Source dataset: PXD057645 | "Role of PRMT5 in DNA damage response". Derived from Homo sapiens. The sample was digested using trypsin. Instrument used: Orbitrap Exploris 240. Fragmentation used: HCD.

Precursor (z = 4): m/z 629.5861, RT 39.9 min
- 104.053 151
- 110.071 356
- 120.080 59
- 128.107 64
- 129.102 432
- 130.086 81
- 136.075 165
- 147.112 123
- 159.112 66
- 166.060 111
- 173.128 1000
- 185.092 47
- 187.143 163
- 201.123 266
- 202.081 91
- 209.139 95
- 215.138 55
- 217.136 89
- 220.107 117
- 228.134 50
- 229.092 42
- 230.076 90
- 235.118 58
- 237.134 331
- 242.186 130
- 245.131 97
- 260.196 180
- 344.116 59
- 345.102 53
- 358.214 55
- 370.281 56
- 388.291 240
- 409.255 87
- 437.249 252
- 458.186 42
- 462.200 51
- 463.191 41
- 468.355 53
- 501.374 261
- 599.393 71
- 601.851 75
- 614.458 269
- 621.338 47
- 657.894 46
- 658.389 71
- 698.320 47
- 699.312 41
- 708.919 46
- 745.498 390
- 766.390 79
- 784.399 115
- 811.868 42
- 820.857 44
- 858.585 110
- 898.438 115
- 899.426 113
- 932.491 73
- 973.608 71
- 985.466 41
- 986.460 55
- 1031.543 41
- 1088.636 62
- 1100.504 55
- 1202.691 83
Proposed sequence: SIVHPSYNSNTLNN(deam)DIMLIKLK
Est. probability: 0.90
Not ruled out: SIVHPSYNSNTLN(deam)NDIMLIKLK, 0.10
The doubt is over which residue is modified.
Modifications: deamidation on N14
Elemental formula: C111H183N29O35S
Monoisotopic mass: 2514.3152 Da
Precursor error: +0.0 ppm
Bond coverage: 16 of 21
Source protein: Serine protease 1 (PRSS1, P00760)
Species: Bos taurus
Labelled peaks under the best match:
173.128 a2
129.102 y1-18
745.498 y6
110.071 Imm-H
237.134 int(VH)
614.458 y5
201.123 b2
501.374 y4
437.249 b4
388.291 y3
260.196 y2
136.075 Imm-Y
187.143 int(TL-28)
104.053 Imm-M
242.186 y2-18
147.112 y1
784.399 b7
898.438 b8
858.585 y7
245.131 int(IM)
209.139 int(VH-28)
202.081 int(NS)
230.076 int(NN(deam))
217.136 int(IM-28)
409.255 a4
130.086 y1-17
766.390 b7-18
973.608 y8
658.389 y11^2
1088.636 y9
235.118 int(HP)
370.281 y3-18
358.214 int(IML)
215.138 int(TL)
345.102 int(NN(deam)D)
468.355 int(LIKL)
462.200 int(PSYN)
228.134 int(LN)
621.338 b6
185.092 int(PS)
820.857 b15-17^2
458.186 int(LNN(deam)D)
985.466 b9